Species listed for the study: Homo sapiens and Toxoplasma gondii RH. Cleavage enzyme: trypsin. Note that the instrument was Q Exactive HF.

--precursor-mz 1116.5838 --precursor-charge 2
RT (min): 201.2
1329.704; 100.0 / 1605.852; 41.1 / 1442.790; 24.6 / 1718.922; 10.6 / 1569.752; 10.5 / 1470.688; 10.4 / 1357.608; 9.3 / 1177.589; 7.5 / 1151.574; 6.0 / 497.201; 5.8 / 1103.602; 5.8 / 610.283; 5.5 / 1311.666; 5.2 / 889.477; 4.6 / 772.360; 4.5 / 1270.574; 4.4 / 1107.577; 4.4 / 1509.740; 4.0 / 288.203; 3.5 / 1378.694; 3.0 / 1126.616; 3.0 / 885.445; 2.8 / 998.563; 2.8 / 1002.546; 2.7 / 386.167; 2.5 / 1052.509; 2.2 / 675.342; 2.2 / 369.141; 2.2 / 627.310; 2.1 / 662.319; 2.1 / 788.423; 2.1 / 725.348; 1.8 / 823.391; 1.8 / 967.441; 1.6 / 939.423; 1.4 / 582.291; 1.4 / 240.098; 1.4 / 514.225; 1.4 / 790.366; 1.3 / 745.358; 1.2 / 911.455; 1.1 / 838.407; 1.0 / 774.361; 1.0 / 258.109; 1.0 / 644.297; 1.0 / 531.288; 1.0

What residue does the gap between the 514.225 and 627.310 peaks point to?
That is a gap of 113.085, so it matches leucine or isoleucine (L/I) (residue mass 113.084).

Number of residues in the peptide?
It contains 19 residues.

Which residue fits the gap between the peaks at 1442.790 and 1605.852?
The difference is 163.062, which corresponds to tyrosine (Y), residue mass 163.063.

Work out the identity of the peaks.
y_12 1329.704; y_14 1605.852; y_13 1442.790; y_15 1718.922; b_4-NH3 497.201; y_10 1103.602; b_5-NH3 610.283; y_8 889.477; b_6-H2O 772.360; prec-H2O²⁺ 1107.577; y_2 288.203; b_7-H2O 885.445; y_9 1002.546; b_3 386.167; y_6 675.342; b_3-NH3 369.141; b_5 627.310; y_7 788.423; b_2-NH3 240.098; b_4 514.225; b_6 790.366; internal QE 258.109

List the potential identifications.
QQEQIYLPETLTLSNADIR - 0.99

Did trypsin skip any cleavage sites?
Zero missed sites.

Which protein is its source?
GTPase RAB7 (TGVEG_248880, B6KHB1, Toxoplasma gondii), residues 403 to 421 (not unique: other genes encoding it, 1).

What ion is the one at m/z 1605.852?
m/z 1605.852 is y_14: the last 14 residues (YLPETLTLSNADIR), charge 1+.